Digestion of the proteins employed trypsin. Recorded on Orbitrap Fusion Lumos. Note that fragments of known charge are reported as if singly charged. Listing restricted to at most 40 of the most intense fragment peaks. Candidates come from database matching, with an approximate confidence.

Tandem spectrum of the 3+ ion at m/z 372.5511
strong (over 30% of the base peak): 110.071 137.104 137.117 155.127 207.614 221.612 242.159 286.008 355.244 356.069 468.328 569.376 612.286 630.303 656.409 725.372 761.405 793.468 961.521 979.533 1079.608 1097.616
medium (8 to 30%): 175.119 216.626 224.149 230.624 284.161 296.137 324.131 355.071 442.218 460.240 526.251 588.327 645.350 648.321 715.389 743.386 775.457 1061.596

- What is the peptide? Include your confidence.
  K[Label:13C(6)15N(2)]DAHSTLLSK[Label:13C(6)15N(2)] (99%)

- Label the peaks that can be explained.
  y(1)+ +K[Label:13C(6)15N(2)]	155.127
y(2)+ +S	242.159
y(3)+ +L	355.244
y(4)+ +L	468.328
y(5)+ +T	569.376
y(6)+ +S	656.409
y(7)+ +H	793.468
y(9)+ +DA	979.533
b(4)+	460.240
b(4)++	230.624
b(6)+ +ST	648.321
b(7)+ +L	761.405
b(9)+ +LS	961.521
y(1)-H2O+	137.117
y(7)-H2O+	775.457
a(2)+	224.149
internal AHS	296.137
internal DAH	324.131
imm(H)	110.071

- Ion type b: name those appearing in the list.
  b4, b6, b7 and b9.

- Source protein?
  Protein NipSnap homolog 1 (NIPSNAP1, Q9BPW8), residues 56 to 65.

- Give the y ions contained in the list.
  y1, y2, y3, y4, y5, y6, y7 and y9.